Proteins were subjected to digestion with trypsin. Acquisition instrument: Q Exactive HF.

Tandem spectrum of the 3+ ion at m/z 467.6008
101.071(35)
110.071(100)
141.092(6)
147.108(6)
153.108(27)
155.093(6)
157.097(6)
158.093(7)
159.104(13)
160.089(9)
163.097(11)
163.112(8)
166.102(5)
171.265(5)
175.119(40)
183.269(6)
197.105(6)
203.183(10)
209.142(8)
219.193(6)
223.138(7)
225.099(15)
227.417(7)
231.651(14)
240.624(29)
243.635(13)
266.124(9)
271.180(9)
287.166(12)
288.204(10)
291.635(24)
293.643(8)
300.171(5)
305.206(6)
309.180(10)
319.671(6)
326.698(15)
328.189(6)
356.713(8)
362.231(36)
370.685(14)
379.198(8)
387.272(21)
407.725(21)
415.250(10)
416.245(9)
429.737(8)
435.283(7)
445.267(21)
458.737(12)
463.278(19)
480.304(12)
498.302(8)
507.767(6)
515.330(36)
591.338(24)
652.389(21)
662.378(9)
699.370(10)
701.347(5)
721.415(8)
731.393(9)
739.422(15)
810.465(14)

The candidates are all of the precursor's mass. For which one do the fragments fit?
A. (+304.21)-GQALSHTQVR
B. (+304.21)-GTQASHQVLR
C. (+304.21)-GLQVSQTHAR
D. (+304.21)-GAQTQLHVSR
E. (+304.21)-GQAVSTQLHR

Option B, (+304.21)-GTQASHQVLR. For the b and y ions, the match counts are 2 for A, 13 for B, 2 for C, 4 for D and 2 for E.

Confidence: near certain
Identified fragments:
101.071: immonium Q
110.071: immonium H
158.093: y1-NH3+
175.119: y1+
197.105: internal SH-CO
225.099: internal SH
266.124: internal HQ
271.180: y2-NH3+
288.204: y2+
326.698: y5++
362.231: b1+
387.272: y3+
435.283: a2+
445.267: b2-H2O+
463.278: b2+
498.302: y4-NH3+
507.767: b7++
515.330: y4+
591.338: b3+
652.389: y5+
662.378: b4+
721.415: y6-H2O+
731.393: b5-H2O+
739.422: y6+
810.465: y7+